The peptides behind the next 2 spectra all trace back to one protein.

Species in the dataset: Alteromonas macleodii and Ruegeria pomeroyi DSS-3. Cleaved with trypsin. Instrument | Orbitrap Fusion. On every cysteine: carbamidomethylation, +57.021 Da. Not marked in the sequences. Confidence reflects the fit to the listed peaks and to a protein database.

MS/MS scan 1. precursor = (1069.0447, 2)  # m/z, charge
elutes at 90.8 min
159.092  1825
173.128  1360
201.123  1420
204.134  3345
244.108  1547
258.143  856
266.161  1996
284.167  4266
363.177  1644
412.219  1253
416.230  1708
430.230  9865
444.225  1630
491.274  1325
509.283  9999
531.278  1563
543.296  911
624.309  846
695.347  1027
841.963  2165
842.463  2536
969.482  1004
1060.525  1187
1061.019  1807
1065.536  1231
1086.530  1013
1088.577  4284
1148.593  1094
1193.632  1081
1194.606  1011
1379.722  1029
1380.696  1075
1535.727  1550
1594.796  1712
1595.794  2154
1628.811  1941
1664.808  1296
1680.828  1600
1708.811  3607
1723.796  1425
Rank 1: TVGWVSQWKEQLADPQHK 0.99
Ion assignments: 159.092 [W immonium], 173.128 [a2], 201.123 [b2], 244.108 [internal-GW], 258.143 [b3], 266.161 [y2-H2O], 284.167 [y2], 363.177 [internal-PQH], 416.230 [a4], 444.225 [b4], 491.274 [y4-H2O], 509.283 [y4], 543.296 [b5], 624.309 [y5], 695.347 [y6], 1060.525 [precursor-NH3++], 1061.019 [precursor-NH3++ 13C], 1065.536 [y9], 1193.632 [y10], 1379.722 [y11], 1594.796 [y13], 1595.794 [y13 13C], 1628.811 [b14], 1708.811 [b15-NH3]

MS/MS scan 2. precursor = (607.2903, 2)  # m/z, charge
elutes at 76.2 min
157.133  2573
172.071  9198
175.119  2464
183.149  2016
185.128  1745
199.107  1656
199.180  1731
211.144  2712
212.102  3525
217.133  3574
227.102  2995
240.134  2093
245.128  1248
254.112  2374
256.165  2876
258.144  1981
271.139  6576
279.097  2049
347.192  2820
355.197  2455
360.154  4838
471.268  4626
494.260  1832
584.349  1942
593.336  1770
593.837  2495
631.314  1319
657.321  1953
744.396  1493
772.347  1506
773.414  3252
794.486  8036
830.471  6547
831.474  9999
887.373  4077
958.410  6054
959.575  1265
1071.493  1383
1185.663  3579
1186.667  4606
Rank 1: AALADDYFAEK 0.99
Ion assignments: 256.165 [b3], 258.144 [y2-H2O], 347.192 [y3], 494.260 [y4], 657.321 [y5], 772.347 [y6], 887.373 [y7], 958.410 [y8], 1071.493 [y9]

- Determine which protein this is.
  Citrate synthase (gltA, Q5LRH1, Ruegeria pomeroyi).

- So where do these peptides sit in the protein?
  AALADDYFAEK (349-359), TVGWVSQWKEQLADPQHK (392-409).

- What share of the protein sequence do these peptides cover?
  29 of 431 residues; coverage 7%.